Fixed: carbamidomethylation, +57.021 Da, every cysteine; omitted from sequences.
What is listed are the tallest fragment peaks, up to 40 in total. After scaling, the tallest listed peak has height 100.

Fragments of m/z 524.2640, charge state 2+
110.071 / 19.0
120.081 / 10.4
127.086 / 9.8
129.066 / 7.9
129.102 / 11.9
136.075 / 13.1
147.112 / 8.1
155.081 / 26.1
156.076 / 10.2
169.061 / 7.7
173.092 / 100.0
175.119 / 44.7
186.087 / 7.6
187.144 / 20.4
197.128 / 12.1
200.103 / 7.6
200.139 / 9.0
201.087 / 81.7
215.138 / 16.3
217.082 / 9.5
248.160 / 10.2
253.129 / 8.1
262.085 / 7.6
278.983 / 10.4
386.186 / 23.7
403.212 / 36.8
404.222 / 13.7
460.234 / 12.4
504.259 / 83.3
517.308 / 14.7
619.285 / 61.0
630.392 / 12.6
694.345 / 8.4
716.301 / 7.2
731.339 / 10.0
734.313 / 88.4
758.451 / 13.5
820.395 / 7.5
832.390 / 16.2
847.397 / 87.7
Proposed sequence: CEQLLASAR
Certainty: 90%
PTMs: only the fixed ones | Chemical formula: C42H74N14O15S | Calculated monoisotopic mass: 1046.5179 Da | Precursor error: -4.2 ppm | Backbone bonds with an ion: 5 of 8 | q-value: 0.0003 | Neutral mass: 1046.513 Da | Residues whose order the peaks leave open: C1-E2, A6-A8
Marked peaks: 175.119 = y1, 404.222 = y4, 517.308 = y5, 630.392 = y6, 758.451 = y7, 262.085 = a2
Likely co-fragmented peptide: AELDDTPMR, charge 2, m/z 524.24; its peaks: 201.087 = b2, 403.212 = y3, 504.259 = y4, 619.285 = y5, 734.313 = y6, 847.397 = y7

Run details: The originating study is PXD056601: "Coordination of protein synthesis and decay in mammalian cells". Sample species: Mus musculus. Protease for the digest: trypsin. Which instrument and fragmentation? Orbitrap Exploris 480 and HCD.